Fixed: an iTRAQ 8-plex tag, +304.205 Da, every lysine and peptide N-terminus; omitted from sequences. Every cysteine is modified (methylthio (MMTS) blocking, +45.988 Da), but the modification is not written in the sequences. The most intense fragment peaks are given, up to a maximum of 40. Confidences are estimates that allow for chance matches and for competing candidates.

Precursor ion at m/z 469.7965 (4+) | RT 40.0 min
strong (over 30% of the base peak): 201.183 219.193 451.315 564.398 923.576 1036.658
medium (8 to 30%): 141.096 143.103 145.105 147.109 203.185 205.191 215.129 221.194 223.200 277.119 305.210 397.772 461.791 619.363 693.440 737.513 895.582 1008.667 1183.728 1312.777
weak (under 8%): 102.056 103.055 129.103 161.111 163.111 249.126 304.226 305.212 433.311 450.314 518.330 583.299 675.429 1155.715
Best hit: KGEIFELK
Est. probability: 99%
Mods: only the fixed ones | Formula: C66[13C]21H146N19[15N]3O22 | Monoisotopic mass: 1875.1598 Da | Error: -1.5 ppm | Order taken from the database: none
Assignments:
102.056	imm. E
277.119	int(FE)
305.212	whole tag
397.772	b2++
451.315	y1
564.398	y2
675.429	y3-H2O
693.440	y3
737.513	b1
895.582	a3
923.576	b3
1008.667	a4
1036.658	b4
1183.728	b5
1312.777	b6

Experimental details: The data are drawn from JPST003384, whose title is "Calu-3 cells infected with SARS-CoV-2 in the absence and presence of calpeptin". The origin of the sample is Homo sapiens. The digest was prepared with trypsin. The instrument in this experiment was TripleTOF 5600.